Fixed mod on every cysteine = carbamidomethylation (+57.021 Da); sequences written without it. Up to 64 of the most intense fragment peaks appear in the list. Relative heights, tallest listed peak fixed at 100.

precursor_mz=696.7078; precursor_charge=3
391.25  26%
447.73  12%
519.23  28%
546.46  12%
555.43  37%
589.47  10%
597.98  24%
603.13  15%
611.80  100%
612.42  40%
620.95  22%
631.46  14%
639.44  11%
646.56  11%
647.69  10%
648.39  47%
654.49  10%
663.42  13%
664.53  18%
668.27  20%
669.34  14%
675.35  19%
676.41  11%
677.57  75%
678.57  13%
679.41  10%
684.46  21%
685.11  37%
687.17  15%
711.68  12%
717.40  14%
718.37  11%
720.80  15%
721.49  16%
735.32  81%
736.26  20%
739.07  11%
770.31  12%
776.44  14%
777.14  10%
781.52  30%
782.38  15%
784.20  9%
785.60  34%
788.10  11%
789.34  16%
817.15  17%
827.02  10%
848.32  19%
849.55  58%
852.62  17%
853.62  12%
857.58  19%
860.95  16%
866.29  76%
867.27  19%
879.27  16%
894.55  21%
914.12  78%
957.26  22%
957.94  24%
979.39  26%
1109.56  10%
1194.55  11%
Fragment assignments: y3 = 391.25; y4 = 519.23; y5 = 648.39; y6 = 735.32; y7 = 866.29; y8 = 979.39; y10 = 1194.55; y10++ = 597.98; y11++ = 654.49; y15++ = 852.62; b7 = 781.52; b8 = 894.55; b8++ = 447.73; b10 = 1109.56; b10++ = 555.43; b11++ = 611.80; b12++ = 677.57; b14++ = 785.60; b15++ = 849.55; b16++ = 914.12; y7-H2O = 848.32; y6 iso1 = 736.26; b7 iso1 = 782.38; y7 iso1 = 867.27
Putative peptide: RVELLGLLSQLMSEQESR
Match confidence: 99%
Chemical formula: C88H154N26O30S | Calculated mass: 2087.1045 Da | Precursor mass error: -1.4 ppm | Share of listed intensity explained: 58% | Bonds covered: 10 of 17 | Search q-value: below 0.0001 | Neutral mass: 2087.102 Da | Order not shown by the fragments: R1-E3, L4-L7, S9-Q10, S17-R18

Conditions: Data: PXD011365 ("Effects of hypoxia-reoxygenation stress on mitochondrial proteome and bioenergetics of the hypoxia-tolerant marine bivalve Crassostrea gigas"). The sample originates from Magallana gigas. Protease for the digest: trypsin. Low-resolution MS/MS; allow 0.5 m/z on fragment masses.